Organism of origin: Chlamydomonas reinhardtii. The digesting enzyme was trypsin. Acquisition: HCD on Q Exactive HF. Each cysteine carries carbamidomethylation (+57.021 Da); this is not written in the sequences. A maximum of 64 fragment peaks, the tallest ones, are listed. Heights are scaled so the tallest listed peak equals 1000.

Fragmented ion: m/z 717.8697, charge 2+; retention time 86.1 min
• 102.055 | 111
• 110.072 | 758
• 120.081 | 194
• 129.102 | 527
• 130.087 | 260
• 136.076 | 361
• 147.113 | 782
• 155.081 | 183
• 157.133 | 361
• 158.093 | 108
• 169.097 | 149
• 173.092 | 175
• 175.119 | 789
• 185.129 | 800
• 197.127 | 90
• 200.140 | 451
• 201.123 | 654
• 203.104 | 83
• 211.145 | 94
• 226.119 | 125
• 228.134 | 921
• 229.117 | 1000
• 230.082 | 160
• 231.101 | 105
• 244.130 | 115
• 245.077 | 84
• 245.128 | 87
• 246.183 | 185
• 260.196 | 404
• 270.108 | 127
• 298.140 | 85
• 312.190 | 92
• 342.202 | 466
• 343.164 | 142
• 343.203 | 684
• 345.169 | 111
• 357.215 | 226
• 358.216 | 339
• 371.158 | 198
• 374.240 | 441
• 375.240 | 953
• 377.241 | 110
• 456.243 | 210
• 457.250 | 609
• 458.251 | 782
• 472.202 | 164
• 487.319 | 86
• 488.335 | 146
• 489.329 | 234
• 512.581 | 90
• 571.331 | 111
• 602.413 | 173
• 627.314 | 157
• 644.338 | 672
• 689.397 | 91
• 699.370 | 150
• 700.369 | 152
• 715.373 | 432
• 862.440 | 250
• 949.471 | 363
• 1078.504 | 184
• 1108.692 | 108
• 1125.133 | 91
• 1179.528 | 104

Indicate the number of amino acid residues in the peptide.
It contains 14 residues.

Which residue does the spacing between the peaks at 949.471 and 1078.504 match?
Taking the difference yields 129.033, in agreement with glutamate (E), residue mass 129.043.

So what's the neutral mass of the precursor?
M = (m/z − 1.00728) × 2 = 1433.725 Da.

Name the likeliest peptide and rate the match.
LAATESFAPGDTVR 99%

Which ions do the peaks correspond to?
ion	m/z
y3	375.240
b2	185.129
y1	175.119
y6	644.338
y7	715.373
y9	949.471
a2	157.133
y8	862.440
b4	357.215
internal-PGDT	371.158
immonium F	120.081
y10	1078.504
y6-NH3	627.314
internal-PGD	270.108
internal-APG	226.119
internal-AAT	244.130
immonium E	102.055
y1-NH3	158.093

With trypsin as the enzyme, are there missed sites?
Zero.